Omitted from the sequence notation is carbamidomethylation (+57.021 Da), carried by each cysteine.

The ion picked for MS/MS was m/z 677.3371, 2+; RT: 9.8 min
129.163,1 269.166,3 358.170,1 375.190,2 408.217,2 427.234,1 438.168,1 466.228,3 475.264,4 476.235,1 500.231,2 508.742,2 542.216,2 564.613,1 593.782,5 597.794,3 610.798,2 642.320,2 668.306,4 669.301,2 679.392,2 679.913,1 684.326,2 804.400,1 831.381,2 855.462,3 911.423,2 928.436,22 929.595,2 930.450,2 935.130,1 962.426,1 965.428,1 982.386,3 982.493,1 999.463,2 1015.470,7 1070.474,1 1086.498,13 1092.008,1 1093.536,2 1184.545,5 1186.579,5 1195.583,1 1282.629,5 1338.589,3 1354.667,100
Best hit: APVASPNQDVNNK
Match probability: 99%
Formula: C56H92N18O21; Theoretical neutral mass: 1352.6684 Da; Bonds covered: 7 of 12; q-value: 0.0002; Organism: Periconia digitata; Measured neutral mass: 1352.660 Da
Annotated peaks: y3 = 375.190; y7 = 831.381; y8 = 928.436; y9 = 1015.470; y10 = 1086.498; y12 = 1282.629; b11 = 1093.536; y3-NH3 = 358.170; y8-NH3 = 911.423; b5-H2O = 408.217

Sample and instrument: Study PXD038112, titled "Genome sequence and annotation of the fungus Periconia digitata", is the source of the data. The sample analysed here came from Periconia digitata. Sample details: strain: Y3 (CNCM I-4278); material: mycelium. The proteins were cleaved with trypsin. Run on timsTOF Pro.